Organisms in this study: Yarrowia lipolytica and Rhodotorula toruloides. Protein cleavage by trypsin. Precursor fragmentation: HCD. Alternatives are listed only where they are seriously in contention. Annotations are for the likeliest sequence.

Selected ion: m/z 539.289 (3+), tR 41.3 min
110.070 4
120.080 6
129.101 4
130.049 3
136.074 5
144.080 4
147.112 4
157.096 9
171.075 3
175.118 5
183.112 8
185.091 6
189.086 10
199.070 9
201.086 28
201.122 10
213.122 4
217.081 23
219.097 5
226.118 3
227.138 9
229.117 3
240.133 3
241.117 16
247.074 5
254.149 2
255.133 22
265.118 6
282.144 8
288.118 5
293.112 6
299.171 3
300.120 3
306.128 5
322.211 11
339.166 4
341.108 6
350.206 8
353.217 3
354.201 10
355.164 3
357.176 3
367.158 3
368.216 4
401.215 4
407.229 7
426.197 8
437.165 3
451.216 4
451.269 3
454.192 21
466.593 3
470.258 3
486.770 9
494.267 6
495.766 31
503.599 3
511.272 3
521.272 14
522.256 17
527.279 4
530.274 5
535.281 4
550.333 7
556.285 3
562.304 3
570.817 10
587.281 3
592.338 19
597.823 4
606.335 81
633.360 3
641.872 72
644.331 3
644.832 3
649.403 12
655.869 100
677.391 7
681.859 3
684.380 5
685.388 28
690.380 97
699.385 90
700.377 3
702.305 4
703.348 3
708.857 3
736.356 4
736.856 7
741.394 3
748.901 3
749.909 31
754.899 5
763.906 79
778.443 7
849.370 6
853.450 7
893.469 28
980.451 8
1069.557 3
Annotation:
y2 +EA 219.097
y3 +S 306.128
y7 644.331
y13^2 681.859
b5 556.285
b6 +F 703.348
b8^2 +LR 486.770
b10^2 +PA 570.817
b11^2 +A 606.335
b12^2 +V 655.869
b13^2 +S 699.385
b14^2 +E 763.906
y2-H2O 201.086
y3-H2O 288.118
b10-NH3^2 562.304
b11-NH3^2 597.823
b13-H2O^2 690.380
b14-H2O^2 754.899
int PS-CO 157.096
int PS 185.091
int SE-CO 189.086
int SE-H2O 199.070
int SE 217.081
int PAA 240.133
imm(F) 120.080
Peptide: RPSSQFLRPAAVSEA
Probability correct: 0.99
Modified residues: none; Elemental formula: C70H114N22O22; Monoisotopic mass: 1614.8478 Da; Observed mass: 1614.845 Da; Cleavage: one end was not made by the enzyme; Stretches of unproven order: R1-P2, S3-Q5, L7-R8, P9-A10